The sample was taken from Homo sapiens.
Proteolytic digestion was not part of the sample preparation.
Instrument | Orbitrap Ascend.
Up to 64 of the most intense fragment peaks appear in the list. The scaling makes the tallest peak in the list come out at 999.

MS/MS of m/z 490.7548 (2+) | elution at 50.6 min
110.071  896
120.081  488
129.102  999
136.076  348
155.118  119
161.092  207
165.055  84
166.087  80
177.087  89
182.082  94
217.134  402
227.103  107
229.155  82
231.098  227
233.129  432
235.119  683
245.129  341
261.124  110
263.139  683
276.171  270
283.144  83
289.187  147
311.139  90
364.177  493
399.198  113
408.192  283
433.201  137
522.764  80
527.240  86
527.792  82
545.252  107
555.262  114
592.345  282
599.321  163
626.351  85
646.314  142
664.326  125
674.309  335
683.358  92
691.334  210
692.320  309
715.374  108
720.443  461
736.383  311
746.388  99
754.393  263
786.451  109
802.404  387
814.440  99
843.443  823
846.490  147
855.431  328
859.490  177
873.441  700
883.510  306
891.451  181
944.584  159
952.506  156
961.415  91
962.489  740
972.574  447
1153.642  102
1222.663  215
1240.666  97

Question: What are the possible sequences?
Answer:
- HPFYFKAA, very high, 99%

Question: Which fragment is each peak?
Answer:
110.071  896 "H immonium"
120.081  488 "F immonium"
129.102  999 "?"
136.076  348 "Y immonium"
155.118  119 "?"
161.092  207 "y2"
165.055  84 "?"
166.087  80 "?"
177.087  89 "?"
182.082  94 "?"
217.134  402 "?"
227.103  107 "?"
229.155  82 "?"
231.098  227 "?"
233.129  432 "?"
235.119  683 "b2"
245.129  341 "?"
261.124  110 "?"
263.139  683 "?"
276.171  270 "?"
283.144  83 "?"
289.187  147 "y3"
311.139  90 "?"
364.177  493 "b3-H2O"
399.198  113 "?"
408.192  283 "int. PFY"
433.201  137 "?"
522.764  80 "?"
527.240  86 "b4-H2O"
527.792  82 "?"
545.252  107 "b4"
555.262  114 "int. PFYF"
592.345  282 "?"
599.321  163 "y5"
626.351  85 "?"
646.314  142 "?"
664.326  125 "a5"
674.309  335 "b5-H2O"
683.358  92 "int. PFYFK"
691.334  210 "?"
692.320  309 "b5"
715.374  108 "?"
720.443  461 "?"
736.383  311 "?"
746.388  99 "y6"
754.393  263 "int. PFYFKA"
786.451  109 "?"
802.404  387 "b6-H2O"
814.440  99 "?"
843.443  823 "y7"
846.490  147 "?"
855.431  328 "?"
859.490  177 "?"
873.441  700 "b7-H2O"
883.510  306 "?"
891.451  181 "b7"
944.584  159 "?"
952.506  156 "?"
961.415  91 "?"
962.489  740 "?"
972.574  447 "?"
1153.642  102 "?"
1222.663  215 "?"
1240.666  97 "?"

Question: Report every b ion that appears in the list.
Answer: b2, b4, b5 and b7.